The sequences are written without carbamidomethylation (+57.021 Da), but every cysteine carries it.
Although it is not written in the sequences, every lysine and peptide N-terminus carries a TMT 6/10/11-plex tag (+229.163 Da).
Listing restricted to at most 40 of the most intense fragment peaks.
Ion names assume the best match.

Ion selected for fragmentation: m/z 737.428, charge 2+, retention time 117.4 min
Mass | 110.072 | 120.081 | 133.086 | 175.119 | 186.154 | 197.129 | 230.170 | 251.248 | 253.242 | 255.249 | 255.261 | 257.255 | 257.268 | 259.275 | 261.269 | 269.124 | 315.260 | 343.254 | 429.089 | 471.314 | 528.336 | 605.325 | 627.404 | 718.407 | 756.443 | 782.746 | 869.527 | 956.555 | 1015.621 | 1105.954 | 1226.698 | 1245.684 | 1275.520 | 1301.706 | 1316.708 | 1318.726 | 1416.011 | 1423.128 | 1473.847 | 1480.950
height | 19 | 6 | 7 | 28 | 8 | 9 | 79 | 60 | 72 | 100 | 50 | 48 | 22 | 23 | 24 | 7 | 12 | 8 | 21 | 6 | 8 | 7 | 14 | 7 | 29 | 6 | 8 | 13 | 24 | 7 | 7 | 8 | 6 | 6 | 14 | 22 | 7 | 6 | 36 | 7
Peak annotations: 175.119 y1 +R; 605.325 y5; 718.407 y6 +I; 343.254 b1 +L; 471.314 b2 +Q; 528.336 b3 +G; 627.404 b4 +V; 756.443 b5 +E; 869.527 b6 +I; 956.555 b7 +S; 315.260 a1; 1473.847 precursor; 230.170 cleaved tag
Rank 1: LQGVEISITER 99%
Molecular formula: C61[13C]4H113N16[15N]O21; Explained intensity: 30%; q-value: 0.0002; Observed mass: 1472.841 Da

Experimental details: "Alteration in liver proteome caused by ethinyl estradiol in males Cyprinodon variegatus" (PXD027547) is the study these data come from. The specimen is from Cyprinodon variegatus. Experimental condition: run type: fraction series; material: liver; sex: male; TMT mix: 5 ethinyl estradiol 100 ng/L pools and 5 solvent control (DMSO) pools; time: 7 days exposure. The digestion used trypsin. Acquired on LTQ Orbitrap Elite.